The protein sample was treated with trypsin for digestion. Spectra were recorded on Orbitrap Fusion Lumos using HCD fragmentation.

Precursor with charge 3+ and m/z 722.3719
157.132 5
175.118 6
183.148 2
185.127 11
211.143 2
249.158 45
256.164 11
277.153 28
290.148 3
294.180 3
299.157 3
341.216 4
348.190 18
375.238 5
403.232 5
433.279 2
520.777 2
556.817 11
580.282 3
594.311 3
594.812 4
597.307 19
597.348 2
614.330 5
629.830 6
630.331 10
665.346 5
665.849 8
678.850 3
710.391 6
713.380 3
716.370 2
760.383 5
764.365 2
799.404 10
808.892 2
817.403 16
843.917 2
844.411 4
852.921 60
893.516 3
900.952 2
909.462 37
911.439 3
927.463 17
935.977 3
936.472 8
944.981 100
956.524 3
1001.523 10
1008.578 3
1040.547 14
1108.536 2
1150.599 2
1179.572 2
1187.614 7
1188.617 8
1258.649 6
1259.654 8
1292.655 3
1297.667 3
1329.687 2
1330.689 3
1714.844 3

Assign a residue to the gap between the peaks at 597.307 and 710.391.
The residue mass of leucine or isoleucine (L/I) is 113.084, which matches the gap of 113.084.

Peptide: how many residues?
18 amino acid residues.

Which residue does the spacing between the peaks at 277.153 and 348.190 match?
The residue mass of alanine (A) is 71.037, which matches the gap of 71.037.

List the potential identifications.
1. YLAIANYEDRFVIPTSHR: 99%

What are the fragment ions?
157.13: internal LA-CO, 175.12: y1, 183.15: internal IP-CO, 185.13: internal LA, 211.14: internal IP, 249.16: a2, 256.16: internal AIA, 277.15: b2, 290.15: y5-H2O^2, 299.16: y5^2, 348.19: b3, 556.82: y9^2, 580.28: y5-NH3, 597.31: y5, 614.33: y10^2, 678.85: y11^2, 710.39: y6, 716.37: prec-H2O^3, 760.38: y12^2, 808.89: y13-NH3^2, 817.40: y13^2, 843.92: y14-H2O^2, 844.41: y14-NH3^2, 852.92: y14^2, 900.95: y15-NH3^2, 909.46: y15^2, 927.46: b16^2, 935.98: y16-H2O^2, 936.47: y16-NH3^2, 944.98: y16^2, 956.52: y8, 1001.52: y17^2

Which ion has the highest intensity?
m/z: 944.981 | Ion: y16^2 | Description: the last 16 residues (AIANYEDRFVIPTSHR), charge 2+

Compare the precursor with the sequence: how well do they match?
Expected m/z 722.3761; deviation -5.8 ppm.